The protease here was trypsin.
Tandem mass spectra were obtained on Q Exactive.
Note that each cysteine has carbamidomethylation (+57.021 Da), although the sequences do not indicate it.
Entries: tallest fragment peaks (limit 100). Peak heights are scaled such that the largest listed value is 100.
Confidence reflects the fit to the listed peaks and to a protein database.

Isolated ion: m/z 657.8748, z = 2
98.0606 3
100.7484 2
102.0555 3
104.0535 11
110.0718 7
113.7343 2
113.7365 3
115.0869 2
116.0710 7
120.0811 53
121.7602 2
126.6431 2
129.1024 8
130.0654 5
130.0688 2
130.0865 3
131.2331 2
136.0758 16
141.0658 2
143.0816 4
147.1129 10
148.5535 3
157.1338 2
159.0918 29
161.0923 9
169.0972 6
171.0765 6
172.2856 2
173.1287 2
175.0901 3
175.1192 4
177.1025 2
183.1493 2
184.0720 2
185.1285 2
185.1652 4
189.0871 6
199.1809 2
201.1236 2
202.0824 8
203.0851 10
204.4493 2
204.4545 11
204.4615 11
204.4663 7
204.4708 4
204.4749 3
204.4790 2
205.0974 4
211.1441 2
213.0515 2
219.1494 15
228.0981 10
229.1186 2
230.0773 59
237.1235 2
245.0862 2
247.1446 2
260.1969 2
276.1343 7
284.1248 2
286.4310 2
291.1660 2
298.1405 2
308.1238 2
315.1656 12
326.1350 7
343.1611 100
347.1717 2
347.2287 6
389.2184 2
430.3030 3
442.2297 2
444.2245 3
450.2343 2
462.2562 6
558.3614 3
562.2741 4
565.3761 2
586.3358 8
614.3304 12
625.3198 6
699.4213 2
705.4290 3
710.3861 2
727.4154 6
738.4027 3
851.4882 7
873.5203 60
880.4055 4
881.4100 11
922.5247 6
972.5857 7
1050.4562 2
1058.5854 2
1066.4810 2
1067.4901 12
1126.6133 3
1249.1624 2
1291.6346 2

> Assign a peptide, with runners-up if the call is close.
NDLVPAFQGLLK, probability 0.99

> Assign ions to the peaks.
120.0811: immonium F; 129.1024: y_1-H2O; 130.0865: y_1-NH3; 147.1129: y_1; 169.0972: internal PA; 201.1236: internal DL-CO; 202.0824: a_2; 213.0515: b_2-NH3; 229.1186: internal DL; 230.0773: b_2; 260.1969: y_2; 276.1343: internal FQ; 315.1656: a_3; 326.1350: b_3-NH3; 343.1611: b_3; 347.1717: internal AFQ; 430.3030: y_4; 442.2297: b_4; 444.2245: internal PAFQ; 558.3614: y_5; 614.3304: internal PAFQGL; 705.4290: y_6; 873.5203: y_8; 972.5857: y_9
Probable second peptide in the scan: STGFALIYDSLK, charge 2, m/z 657.85; its peaks: 189.0871: b_2; 347.2287: y_3; 462.2562: y_4; 625.3198: y_5; 738.4027: y_6; 851.4882: y_7; 922.5247: y_8; 1126.6133: y_10